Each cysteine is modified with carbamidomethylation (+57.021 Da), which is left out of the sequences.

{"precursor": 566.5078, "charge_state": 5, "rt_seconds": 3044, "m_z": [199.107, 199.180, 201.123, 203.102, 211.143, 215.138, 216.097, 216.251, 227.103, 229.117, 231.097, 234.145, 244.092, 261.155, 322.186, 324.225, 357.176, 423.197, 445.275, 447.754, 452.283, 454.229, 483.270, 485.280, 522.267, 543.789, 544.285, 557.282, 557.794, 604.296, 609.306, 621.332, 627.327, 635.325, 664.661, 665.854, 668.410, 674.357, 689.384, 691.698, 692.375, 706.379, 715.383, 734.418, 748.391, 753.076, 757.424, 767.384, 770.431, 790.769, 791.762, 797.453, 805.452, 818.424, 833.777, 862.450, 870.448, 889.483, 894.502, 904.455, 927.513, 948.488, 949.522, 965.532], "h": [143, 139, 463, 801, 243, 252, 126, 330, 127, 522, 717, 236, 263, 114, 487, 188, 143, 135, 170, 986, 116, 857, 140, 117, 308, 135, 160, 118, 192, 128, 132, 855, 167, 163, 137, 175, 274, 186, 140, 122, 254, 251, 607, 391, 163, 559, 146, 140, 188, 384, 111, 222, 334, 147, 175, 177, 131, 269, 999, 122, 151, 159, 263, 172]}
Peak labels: 203.102 = a2+; 231.097 = b2+; 234.145 = y2+; 543.789 = y9++; 544.285 = y9++ iso1; 609.306 = y10++; 627.327 = b17+++; 665.854 = y11++; 691.698 = y18+++; 715.383 = y19+++; 753.076 = y20+++; 790.769 = y21+++; 797.453 = b15-H2O++; 833.777 = y22+++; 949.522 = y8+
Leading candidate: TEVEIIASRPTSTIIMHSHHLQISK, 0.90
Elemental formula: C123H206N36O38S
Monoisotopic mass: 2827.5014 Da
Explained intensity: 27%
Observed mass: 2827.503 Da
Residues whose order the peaks leave open: T1-E2, S8-I14, S18-I23, S24-K25
Probable second peptide in the scan: GHEVVVIAPEASIHIK [z=3] - 423.197 = b4+; 522.267 = b5+; 621.332 = b6+; 668.410 = y6+; 734.418 = b7+; 805.452 = b8+; 894.502 = y8+; 965.532 = y9+

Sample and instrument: The sample was prepared from Mus musculus. Conditions of this sample: strain: C57BL/6; material: jejunum enterocytes. Proteolysis was carried out with trypsin. Dissociation method: HCD.